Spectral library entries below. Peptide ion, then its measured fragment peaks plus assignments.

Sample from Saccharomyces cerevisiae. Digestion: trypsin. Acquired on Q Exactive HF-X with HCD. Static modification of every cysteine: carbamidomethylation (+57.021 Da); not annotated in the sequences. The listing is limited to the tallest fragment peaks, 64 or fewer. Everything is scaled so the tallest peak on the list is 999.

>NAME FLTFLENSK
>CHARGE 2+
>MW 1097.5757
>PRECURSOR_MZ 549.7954
83.708, Intensität 47
84.045, Intensität 60 <immonium E-18>
84.082, Intensität 69 <immonium K-17>
86.097, Intensität 458 <immonium L/I>
91.058, Intensität 53
96.890, Intensität 44
104.796, Intensität 48
115.312, Intensität 47
119.082, Intensität 47
120.081, Intensität 789 <immonium F>
129.103, Intensität 82 <y1-18>
147.113, Intensität 130 <y1>
149.045, Intensität 109
167.055, Intensität 224
171.113, Intensität 70
175.120, Intensität 73
210.025, Intensität 50
214.575, Intensität 159
214.610, Intensität 126
215.445, Intensität 94
215.466, Intensität 127
221.084, Intensität 375
221.128, Intensität 52 <int. TF-28>
225.043, Intensität 298
230.112, Intensität 90 <y4-18^2>
233.165, Intensität 675 <a2>
234.145, Intensität 66 <y2>
239.095, Intensität 999
249.124, Intensität 63 <int. TF>
261.159, Intensität 255 <b2>
295.104, Intensität 361
299.063, Intensität 186
313.112, Intensität 108
344.198, Intensität 57 <b3-18>
348.188, Intensität 129 <y3>
355.068, Intensität 62
362.207, Intensität 59 <b3>
369.120, Intensität 300
404.047, Intensität 46
410.190, Intensität 56
467.256, Intensität 63 <y8-18^2>
477.232, Intensität 85 <y4>
478.944, Intensität 331
480.922, Intensität 105
496.952, Intensität 212
540.786, Intensität 76 <precursor-18^2>
590.313, Intensität 173 <y5>
596.206, Intensität 50
728.375, Intensität 45
737.382, Intensität 155 <y6>
838.425, Intensität 369 <y7>
841.475, Intensität 99
P(correct): 0.99